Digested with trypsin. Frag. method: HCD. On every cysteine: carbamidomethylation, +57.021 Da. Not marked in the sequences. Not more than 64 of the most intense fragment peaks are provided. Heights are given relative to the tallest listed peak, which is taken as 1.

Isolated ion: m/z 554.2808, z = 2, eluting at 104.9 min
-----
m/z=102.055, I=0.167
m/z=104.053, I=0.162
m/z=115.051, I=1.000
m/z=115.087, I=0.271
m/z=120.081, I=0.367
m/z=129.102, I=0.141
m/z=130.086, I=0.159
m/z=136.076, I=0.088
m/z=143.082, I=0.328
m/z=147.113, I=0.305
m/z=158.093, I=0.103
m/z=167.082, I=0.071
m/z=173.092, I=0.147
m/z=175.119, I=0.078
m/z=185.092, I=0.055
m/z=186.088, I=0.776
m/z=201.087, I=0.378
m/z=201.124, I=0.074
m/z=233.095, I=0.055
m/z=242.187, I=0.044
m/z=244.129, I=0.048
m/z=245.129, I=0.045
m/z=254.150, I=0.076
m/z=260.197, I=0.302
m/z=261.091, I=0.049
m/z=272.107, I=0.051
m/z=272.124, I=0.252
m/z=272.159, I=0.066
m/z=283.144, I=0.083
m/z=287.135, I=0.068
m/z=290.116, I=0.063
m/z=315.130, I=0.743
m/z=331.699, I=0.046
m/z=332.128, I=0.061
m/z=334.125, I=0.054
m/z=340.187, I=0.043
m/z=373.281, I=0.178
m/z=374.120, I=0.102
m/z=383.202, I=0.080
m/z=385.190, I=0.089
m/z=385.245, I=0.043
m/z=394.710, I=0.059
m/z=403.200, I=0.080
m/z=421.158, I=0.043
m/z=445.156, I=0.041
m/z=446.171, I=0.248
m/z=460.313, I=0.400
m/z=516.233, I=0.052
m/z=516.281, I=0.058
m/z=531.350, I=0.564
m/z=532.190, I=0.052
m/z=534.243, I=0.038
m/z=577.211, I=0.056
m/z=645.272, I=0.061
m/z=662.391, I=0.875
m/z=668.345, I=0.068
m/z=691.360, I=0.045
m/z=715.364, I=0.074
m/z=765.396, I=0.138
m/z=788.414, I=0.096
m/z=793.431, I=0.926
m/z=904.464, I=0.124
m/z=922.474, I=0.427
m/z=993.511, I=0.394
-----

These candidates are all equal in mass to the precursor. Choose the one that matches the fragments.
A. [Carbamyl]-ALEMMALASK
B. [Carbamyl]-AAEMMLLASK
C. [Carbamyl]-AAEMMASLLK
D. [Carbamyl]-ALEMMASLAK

[Carbamyl]-AAEMMASLLK, choice C.

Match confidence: 99%
Ions assigned: E immonium (102.055), M immonium (104.053), b1 (115.051), y1-H2O (129.102), y1-NH3 (130.086), y1 (147.113), a2 (158.093), internal AE-CO (173.092), b2 (186.088), internal AE (201.087), internal SL (201.124), internal EM-CO (233.095), y2-H2O (242.187), internal ASL-H2O (254.150), y2 (260.197), internal EM (261.091), internal MAS-H2O (272.107), internal ASL (272.159), a3 (287.135), internal MAS (290.116), b3 (315.130), y6^2+ (331.699), internal AEM (332.128), internal MMA (334.125), y3 (373.281), internal ASLL (385.245), internal MASL (403.200), internal MMAS (421.158), b4 (446.171), y4 (460.313), y5 (531.350), b5 (577.211), y6 (662.391), y7 (793.431), y8-H2O (904.464), y8 (922.474), y9 (993.511)